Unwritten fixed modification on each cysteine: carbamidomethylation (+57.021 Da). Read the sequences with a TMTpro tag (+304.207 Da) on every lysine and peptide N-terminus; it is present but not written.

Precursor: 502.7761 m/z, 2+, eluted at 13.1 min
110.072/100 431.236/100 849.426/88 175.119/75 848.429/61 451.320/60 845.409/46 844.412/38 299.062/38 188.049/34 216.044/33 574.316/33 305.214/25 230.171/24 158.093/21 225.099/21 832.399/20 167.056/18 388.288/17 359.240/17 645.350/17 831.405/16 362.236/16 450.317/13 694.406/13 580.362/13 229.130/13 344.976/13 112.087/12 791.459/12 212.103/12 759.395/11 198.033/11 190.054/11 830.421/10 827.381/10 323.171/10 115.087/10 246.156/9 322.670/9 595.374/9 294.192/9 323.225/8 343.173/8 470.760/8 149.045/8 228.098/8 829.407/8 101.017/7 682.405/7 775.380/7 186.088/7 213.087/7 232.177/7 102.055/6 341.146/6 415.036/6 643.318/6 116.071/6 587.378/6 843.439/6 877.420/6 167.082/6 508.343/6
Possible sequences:
- GPDANAR, probability 0.95
PTMs: only the fixed ones
Precursor error: +0.5 ppm
Measured neutral mass: 1003.538 Da
Specificity: one end was not made by the enzyme
Order taken from the database: P2-D3
Peak identities:
110.072/100(?) 431.236/100(y4) 849.426/88(?) 175.119/75(y1) 848.429/61(?) 451.320/60(?) 845.409/46(?) 844.412/38(?) 299.062/38(?) 188.049/34(?) 216.044/33(?) 574.316/33(b3) 305.214/25(intact tag) 230.171/24(?) 158.093/21(y1-NH3) 225.099/21(?) 832.399/20(?) 167.056/18(?) 388.288/17(?) 359.240/17(?) 645.350/17(b4) 831.405/16(?) 362.236/16(b1) 450.317/13(?) 694.406/13(?) 580.362/13(?) 229.130/13(y2-NH3) 344.976/13(?) 112.087/12(immonium R-NH3) 791.459/12(?) 212.103/12(?) 759.395/11(b5) 198.033/11(?) 190.054/11(?) 830.421/10(?) 827.381/10(?) 323.171/10(?) 115.087/10(?) 246.156/9(y2) 322.670/9(?) 595.374/9(?) 294.192/9(?) 323.225/8(?) 343.173/8(y3-NH3) 470.760/8(?) 149.045/8(?) 228.098/8(?) 829.407/8(?) 101.017/7(?) 682.405/7(?) 775.380/7(?) 186.088/7(?) 213.087/7(?) 232.177/7(?) 102.055/6(?) 341.146/6(?) 415.036/6(?) 643.318/6(y6) 116.071/6(?) 587.378/6(?) 843.439/6(?) 877.420/6(?) 167.082/6(?) 508.343/6(?)

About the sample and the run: The sample originates from Arabidopsis thaliana. Sample conditions: material: seedlings; medium: MS solid medium. The proteins had been digested by trypsin. Instrument = Q Exactive HF; fragmentation = HCD.